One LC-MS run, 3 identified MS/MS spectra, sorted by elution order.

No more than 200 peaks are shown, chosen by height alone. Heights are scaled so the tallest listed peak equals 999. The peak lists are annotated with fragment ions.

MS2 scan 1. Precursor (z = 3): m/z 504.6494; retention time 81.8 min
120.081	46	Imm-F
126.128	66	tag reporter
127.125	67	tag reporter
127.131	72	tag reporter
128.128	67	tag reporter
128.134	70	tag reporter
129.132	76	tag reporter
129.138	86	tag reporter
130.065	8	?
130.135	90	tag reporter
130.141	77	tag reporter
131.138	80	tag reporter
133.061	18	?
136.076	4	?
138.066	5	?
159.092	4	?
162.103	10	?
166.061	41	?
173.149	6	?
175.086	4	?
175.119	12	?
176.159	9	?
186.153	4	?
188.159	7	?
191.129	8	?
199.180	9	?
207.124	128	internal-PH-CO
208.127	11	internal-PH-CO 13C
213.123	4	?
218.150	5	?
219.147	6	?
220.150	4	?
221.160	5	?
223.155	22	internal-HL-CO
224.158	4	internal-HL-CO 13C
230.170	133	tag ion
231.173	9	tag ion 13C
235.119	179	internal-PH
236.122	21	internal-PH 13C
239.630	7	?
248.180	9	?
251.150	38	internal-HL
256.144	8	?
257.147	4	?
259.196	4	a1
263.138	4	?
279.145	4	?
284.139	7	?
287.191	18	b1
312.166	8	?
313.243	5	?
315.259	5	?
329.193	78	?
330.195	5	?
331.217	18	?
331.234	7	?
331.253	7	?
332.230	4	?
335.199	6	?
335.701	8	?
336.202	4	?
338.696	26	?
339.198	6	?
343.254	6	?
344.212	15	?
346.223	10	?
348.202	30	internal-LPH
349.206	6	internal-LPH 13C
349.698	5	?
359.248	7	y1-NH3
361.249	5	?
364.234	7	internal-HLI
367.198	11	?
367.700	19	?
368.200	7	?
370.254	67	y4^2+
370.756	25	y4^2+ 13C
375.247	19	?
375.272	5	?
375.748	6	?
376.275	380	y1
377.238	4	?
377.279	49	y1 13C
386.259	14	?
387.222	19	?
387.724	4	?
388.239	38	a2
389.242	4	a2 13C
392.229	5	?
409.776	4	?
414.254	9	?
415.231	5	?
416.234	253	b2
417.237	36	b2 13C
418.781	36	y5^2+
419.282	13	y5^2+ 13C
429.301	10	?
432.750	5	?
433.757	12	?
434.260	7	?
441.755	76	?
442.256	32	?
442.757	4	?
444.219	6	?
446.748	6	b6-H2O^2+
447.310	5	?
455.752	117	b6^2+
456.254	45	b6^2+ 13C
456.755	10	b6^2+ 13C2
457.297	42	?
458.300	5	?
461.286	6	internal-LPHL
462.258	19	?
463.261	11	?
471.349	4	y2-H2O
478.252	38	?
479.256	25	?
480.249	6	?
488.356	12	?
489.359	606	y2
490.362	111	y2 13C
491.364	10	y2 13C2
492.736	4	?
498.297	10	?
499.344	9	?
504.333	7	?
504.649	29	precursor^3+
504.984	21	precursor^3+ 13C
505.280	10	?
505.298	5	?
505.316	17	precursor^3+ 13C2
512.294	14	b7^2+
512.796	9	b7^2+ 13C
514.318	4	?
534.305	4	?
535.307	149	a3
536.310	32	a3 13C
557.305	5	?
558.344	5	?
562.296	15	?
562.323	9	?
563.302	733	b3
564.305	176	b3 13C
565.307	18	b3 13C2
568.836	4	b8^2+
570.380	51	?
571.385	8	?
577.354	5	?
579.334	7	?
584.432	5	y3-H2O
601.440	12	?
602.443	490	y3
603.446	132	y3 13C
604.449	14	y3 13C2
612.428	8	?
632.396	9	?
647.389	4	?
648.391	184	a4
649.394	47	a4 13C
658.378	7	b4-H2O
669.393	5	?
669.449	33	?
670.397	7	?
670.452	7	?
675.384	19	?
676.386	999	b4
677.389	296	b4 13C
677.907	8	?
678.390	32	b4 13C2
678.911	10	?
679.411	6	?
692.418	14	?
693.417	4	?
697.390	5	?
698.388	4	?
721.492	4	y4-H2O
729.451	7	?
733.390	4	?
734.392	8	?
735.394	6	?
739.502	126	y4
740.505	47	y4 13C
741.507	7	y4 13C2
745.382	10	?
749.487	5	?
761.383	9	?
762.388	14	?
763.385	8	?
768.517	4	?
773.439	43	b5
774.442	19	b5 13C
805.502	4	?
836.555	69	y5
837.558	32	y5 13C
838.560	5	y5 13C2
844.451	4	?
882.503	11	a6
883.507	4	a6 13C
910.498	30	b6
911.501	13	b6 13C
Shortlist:
#1 [+229.1629]-GEFLPHLIK[+229.1629] [0.99]
Modifications: a TMT 6/10/11-plex tag on the N-terminus and a TMT 6/10/11-plex tag on K9 | Mass error: -0.9 ppm | Explained intensity: 85% | Neutral mass: 1510.926 Da

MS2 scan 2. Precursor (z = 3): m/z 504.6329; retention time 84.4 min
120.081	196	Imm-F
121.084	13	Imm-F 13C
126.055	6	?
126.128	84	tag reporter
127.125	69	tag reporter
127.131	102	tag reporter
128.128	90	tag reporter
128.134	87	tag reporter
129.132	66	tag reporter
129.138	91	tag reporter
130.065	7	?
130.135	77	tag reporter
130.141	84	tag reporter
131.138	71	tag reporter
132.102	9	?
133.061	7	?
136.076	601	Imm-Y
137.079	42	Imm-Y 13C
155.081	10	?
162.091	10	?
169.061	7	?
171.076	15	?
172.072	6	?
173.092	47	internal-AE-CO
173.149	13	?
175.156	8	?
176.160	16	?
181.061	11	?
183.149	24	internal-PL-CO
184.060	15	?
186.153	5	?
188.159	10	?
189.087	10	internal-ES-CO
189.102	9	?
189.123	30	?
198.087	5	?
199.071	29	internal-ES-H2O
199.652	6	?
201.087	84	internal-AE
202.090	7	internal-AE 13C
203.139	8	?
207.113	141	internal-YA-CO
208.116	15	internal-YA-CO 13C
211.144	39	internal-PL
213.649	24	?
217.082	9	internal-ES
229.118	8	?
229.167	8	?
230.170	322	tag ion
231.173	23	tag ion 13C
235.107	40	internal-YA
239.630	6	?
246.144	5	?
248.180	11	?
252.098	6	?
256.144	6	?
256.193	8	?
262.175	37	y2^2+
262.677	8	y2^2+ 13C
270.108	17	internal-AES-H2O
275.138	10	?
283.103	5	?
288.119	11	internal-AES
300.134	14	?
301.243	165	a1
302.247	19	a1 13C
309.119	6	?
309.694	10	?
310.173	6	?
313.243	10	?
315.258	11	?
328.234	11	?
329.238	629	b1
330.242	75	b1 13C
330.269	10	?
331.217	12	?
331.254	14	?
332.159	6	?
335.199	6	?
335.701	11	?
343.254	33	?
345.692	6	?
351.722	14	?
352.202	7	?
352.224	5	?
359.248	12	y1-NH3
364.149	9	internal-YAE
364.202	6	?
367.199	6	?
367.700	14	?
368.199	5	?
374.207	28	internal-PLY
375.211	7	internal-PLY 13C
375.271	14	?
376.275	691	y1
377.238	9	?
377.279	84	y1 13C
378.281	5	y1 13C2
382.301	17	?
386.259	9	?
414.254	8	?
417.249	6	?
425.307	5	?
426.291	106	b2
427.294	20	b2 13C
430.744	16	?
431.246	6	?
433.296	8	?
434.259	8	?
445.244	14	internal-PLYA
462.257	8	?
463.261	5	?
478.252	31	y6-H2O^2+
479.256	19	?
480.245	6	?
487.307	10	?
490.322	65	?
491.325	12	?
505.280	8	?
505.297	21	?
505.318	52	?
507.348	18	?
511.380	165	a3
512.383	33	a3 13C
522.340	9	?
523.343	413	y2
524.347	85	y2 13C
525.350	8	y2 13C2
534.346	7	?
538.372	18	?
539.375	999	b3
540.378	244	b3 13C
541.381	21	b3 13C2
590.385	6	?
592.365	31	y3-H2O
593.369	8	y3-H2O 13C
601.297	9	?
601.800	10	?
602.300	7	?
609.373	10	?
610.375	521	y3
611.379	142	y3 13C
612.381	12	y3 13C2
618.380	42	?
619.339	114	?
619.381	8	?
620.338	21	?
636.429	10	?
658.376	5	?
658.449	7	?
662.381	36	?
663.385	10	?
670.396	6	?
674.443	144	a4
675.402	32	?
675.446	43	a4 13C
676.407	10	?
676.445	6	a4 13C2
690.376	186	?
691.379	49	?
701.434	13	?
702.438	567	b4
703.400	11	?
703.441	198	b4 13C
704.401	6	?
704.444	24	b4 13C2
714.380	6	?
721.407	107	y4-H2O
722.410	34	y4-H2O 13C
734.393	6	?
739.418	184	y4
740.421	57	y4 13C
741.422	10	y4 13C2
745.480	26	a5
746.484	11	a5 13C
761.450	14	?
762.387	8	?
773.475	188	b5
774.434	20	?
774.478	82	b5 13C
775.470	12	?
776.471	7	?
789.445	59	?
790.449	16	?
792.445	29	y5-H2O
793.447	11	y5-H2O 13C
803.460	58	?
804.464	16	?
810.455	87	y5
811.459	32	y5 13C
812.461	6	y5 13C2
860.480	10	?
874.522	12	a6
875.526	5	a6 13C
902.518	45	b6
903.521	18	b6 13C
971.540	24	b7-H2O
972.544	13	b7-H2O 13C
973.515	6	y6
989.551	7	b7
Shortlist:
#1 [+229.1629]-VPLYAESFK[+229.1629] [0.99]
Modifications: a TMT 6/10/11-plex tag on the N-terminus and a TMT 6/10/11-plex tag on K9 | Mass error: -2.1 ppm | Explained intensity: 84% | Neutral mass: 1510.877 Da

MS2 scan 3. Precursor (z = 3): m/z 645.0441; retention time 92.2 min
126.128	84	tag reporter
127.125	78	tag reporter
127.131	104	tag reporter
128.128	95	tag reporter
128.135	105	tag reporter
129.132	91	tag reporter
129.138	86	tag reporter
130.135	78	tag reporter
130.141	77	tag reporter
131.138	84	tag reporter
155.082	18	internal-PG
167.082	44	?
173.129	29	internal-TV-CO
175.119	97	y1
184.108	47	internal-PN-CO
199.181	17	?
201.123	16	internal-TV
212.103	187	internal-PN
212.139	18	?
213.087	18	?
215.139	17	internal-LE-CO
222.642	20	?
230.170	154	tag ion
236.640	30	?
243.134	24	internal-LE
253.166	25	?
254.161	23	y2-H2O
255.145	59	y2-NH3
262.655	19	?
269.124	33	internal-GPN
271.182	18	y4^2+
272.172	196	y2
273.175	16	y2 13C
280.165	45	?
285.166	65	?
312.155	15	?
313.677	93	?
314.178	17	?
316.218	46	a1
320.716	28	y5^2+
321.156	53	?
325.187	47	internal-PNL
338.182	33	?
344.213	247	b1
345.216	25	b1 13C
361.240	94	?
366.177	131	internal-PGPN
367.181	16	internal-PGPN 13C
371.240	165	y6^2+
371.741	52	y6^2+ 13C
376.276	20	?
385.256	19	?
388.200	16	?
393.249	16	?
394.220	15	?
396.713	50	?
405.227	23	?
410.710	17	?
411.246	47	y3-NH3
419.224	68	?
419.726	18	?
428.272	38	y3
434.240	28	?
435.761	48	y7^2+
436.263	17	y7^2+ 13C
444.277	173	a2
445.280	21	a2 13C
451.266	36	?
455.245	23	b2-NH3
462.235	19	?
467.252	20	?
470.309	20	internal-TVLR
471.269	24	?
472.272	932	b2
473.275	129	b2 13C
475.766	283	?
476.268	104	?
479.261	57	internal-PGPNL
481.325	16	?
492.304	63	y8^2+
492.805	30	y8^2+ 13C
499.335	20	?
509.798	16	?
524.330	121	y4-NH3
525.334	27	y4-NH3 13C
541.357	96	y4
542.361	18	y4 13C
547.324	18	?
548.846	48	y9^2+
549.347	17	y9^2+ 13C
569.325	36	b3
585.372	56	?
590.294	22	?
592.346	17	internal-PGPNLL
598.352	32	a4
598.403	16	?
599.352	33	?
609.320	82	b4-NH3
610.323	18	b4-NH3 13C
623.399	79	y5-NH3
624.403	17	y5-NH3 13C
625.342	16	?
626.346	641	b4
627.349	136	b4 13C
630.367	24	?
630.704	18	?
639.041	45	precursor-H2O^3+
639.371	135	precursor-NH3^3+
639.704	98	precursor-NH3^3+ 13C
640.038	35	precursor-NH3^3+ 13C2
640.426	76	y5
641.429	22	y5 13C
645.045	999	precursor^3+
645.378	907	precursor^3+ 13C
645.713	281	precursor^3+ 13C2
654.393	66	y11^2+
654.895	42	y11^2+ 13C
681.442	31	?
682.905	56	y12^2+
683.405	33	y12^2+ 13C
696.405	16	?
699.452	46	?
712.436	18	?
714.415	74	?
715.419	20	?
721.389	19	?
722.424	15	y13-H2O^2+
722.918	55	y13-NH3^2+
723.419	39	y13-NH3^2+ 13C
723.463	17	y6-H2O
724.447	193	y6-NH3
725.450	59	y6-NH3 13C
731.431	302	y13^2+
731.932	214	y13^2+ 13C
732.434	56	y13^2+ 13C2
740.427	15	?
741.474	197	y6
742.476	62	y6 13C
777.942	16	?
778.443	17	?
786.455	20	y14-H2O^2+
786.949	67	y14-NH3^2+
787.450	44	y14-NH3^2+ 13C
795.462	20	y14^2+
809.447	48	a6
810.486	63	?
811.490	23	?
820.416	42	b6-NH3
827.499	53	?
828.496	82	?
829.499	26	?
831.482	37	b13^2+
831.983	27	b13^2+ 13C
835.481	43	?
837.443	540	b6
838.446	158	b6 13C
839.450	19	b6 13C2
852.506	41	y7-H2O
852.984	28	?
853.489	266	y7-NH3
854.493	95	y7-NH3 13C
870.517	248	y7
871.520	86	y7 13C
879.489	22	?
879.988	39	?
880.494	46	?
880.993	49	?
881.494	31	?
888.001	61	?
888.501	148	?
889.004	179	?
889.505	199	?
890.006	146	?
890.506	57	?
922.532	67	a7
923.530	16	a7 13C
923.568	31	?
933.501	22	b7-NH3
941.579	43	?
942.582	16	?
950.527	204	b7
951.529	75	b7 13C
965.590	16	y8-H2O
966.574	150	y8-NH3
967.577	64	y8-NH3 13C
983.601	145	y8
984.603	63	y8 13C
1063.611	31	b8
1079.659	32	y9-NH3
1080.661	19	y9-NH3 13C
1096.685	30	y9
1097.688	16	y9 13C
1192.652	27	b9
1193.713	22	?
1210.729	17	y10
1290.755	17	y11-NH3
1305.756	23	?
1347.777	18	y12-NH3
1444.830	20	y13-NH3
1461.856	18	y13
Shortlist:
#1 [+229.1629]-NQPGPNLLETVLRPR [0.99]
Modifications: a TMT 6/10/11-plex tag on the N-terminus | Mass error: -0.2 ppm | Explained intensity: 79% | Neutral mass: 1932.110 Da

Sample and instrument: The biological material was derived from Drosophila melanogaster. Experimental condition: run type: fraction series; strain: w1118; material: thorax (skeletal muscle), male; mixed conditions: age 1 week and 8 weeks; fraction: 6. The peptides come from proteins digested with trypsin. Spectra were recorded on Orbitrap Fusion using HCD fragmentation.